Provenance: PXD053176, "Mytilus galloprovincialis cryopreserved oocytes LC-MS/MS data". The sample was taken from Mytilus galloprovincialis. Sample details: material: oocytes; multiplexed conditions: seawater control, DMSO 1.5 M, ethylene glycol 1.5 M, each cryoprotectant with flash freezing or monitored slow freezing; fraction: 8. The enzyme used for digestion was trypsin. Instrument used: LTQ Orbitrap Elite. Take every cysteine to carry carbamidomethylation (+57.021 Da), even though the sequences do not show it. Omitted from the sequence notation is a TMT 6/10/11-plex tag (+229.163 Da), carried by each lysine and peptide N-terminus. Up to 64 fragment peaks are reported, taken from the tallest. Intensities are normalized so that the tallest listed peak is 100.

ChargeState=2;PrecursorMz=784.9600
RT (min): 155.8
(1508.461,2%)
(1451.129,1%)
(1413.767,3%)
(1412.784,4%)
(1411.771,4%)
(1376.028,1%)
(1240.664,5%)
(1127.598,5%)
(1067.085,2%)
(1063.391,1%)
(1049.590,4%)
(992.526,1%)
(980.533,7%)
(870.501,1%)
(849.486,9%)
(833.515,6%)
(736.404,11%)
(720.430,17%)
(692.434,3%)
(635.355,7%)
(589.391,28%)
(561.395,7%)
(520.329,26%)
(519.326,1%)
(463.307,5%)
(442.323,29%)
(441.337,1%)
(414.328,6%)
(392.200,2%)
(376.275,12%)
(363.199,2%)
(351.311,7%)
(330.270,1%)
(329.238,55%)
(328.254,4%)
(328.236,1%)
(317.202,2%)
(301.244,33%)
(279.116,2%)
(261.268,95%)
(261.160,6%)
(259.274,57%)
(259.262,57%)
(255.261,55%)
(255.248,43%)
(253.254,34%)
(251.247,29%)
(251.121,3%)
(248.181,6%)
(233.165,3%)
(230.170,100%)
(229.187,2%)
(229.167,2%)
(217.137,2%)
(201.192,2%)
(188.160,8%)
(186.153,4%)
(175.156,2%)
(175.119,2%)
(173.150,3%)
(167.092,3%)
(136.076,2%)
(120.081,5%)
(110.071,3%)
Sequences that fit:
1. VIFMLTDGSK - 0.99
Chemical formula: C66[13C]8H123N13[15N]2O19S; Calculated mass: 1567.9049 Da; Error: +0.3 ppm; Share of listed intensity explained: 44%; Cleavages seen: 9 of 9; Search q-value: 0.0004; Precursor neutral mass: 1567.905 Da
Peak assignments:
120.081 → immonium F
230.170 → cleaved tag
301.244 → a1
329.238 → b1
376.275 → y1
392.200 → internal IFM
414.328 → a2
442.323 → b2
463.307 → y2
520.329 → y3
561.395 → a3
589.391 → b3
635.355 → y4
692.434 → a4
720.430 → b4
736.404 → y5
833.515 → b5
849.486 → y6
980.533 → y7
1049.590 → b7
1127.598 → y8